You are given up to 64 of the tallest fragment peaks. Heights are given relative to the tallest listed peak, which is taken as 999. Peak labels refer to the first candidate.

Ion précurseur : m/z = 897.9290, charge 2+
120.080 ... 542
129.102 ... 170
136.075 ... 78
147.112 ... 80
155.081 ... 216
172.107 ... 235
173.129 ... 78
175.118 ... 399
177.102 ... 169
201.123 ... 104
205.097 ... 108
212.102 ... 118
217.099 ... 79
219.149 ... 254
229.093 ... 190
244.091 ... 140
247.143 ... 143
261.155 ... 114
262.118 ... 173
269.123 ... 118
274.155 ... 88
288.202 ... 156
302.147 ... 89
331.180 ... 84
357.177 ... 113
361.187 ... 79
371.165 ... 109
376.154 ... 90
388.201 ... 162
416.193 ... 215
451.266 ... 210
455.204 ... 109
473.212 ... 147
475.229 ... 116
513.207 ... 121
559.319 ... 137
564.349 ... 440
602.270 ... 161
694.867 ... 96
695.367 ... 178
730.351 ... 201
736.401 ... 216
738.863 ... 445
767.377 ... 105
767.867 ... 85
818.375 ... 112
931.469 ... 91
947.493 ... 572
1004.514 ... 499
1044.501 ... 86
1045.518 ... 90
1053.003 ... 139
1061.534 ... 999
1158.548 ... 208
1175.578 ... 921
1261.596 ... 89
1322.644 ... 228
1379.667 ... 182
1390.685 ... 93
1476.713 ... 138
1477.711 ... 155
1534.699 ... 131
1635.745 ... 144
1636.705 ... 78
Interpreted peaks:
175.118: y1 +R
288.202: y2 +I
451.266: y3 +Y
564.349: y4 +L
736.401: y6 +GD
947.493: y8 +PN
1004.514: y9 +G
1061.534: y10 +G
1175.578: y11 +N
1322.644: y12 +F
1379.667: y13 +G
1476.713: y14 +P
738.863: y14 2+
767.377: y15 2+ +G
205.097: b2 +GF
262.118: b3 +G
416.193: b5 +GP
473.212: b6 +G
1044.501: y10-NH3
1158.548: y11-NH3
730.351: y14-NH3 2+
455.204: b6-H2O
602.270: b7-H2O
177.102: a2
155.081: GP internal
212.102: PN internal
229.093: NGG internal
269.123: GPN internal
302.147: PGF internal
120.080: imm. F
136.075: imm. Y
1477.711: y14 isotope
Plausible peptides:
#1 GFGGPGFNGGPNGDLYIR [99%]
Modified residues: none | Theoretical neutral mass: 1793.8485 Da | Error: -2.8 ppm | Bonds covered: 14 of 17 | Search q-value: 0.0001 | Precursor neutral mass: 1793.843 Da | Order not fixed by the main ion series: G1-F2, P11-N12, G13-D14

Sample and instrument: Proteins were cut into peptides with trypsin. Which instrument and fragmentation? Orbitrap Exploris 480 and HCD.